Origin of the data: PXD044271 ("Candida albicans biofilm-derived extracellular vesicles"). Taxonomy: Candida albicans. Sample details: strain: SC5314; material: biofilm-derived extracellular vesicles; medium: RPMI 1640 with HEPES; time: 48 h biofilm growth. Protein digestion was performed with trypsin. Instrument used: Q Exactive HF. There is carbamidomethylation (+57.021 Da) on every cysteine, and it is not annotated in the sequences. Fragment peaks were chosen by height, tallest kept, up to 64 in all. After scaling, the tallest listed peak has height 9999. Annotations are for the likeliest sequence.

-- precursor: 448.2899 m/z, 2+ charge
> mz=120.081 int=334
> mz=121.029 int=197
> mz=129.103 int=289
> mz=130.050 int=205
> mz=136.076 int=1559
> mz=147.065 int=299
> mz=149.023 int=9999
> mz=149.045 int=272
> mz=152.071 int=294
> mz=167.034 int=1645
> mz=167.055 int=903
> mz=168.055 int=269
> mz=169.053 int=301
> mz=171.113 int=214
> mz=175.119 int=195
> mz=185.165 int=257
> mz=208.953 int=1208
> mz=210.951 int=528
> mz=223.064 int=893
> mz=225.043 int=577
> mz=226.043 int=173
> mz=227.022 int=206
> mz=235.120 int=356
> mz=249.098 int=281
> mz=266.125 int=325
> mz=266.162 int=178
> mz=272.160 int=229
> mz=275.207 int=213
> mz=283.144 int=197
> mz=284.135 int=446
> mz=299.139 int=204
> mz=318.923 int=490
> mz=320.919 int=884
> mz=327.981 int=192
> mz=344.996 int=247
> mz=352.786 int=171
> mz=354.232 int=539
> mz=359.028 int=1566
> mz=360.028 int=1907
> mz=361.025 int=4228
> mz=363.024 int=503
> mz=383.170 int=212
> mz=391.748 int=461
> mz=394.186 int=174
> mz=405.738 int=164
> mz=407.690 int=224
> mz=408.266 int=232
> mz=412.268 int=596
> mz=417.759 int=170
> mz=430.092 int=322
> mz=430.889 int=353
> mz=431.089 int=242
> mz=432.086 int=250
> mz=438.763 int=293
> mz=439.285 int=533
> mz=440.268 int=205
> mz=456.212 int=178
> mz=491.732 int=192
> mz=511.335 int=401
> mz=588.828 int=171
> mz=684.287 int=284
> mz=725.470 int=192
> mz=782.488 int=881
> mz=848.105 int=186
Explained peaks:
y2+ +KK: 275.207
y3+ +H: 412.268
y4+ +V: 511.335
y6+ +TL: 725.470
y7+ +G: 782.488
y7++: 391.748
b2+ +LG: 171.113
b3+ +T: 272.160
y1-H2O+: 129.103
y6-H2O++: 354.232
precursor-H2O++: 439.285
Peptide candidates:
1) LGTLVHKK - probable, 90%
Formula: C41H74N12O10; Precursor error: +0.2 ppm; Share of listed intensity explained: 11%; Bonds covered: 6 of 7; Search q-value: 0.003